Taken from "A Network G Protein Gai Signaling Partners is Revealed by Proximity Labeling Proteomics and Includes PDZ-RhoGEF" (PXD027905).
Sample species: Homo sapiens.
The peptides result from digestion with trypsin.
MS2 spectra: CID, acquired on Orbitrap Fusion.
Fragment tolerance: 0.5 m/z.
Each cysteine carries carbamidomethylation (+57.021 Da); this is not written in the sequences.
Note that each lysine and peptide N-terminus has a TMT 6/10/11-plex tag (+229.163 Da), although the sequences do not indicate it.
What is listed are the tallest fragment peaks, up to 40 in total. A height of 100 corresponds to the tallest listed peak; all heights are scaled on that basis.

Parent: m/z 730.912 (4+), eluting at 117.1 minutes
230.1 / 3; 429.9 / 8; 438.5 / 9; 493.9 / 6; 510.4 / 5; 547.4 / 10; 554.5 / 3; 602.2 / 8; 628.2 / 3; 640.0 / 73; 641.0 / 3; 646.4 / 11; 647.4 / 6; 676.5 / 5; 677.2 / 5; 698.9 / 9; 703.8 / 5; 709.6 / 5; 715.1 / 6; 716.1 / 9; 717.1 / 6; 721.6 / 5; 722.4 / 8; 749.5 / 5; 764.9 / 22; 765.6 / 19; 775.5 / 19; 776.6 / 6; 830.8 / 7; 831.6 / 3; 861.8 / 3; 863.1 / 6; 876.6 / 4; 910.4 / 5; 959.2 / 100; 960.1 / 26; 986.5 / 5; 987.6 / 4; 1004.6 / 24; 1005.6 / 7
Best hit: AFVVETQPCMPQTPHRPLILK
Confidence in the match: 99%
Modified residues: only the fixed ones
Monoisotopic mass: 2919.6233 Da
Intensity explained: 65%
Cleavages seen: 8 of 20
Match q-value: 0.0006
Protein: Signal transducer and activator of transcription 2 (STAT2, P52630)
Organism: Homo sapiens
Precursor neutral mass: 2919.619 Da
Residues the ladder does not order: A1-V3, P8-C9, P11-T13, P14-K21
Labelled peaks: b3 (547.4); y8(2+) (602.2); y14(3+) (640.0); b4 (646.4); b4 13C (647.4); y16(3+) (716.1); y11(2+) (764.9); b5 (775.5); b5 13C (776.6); y12(2+) (830.8); b6 (876.6); y14(2+) (959.2); b7-H2O (986.5); b7 (1004.6); b7 13C (1005.6)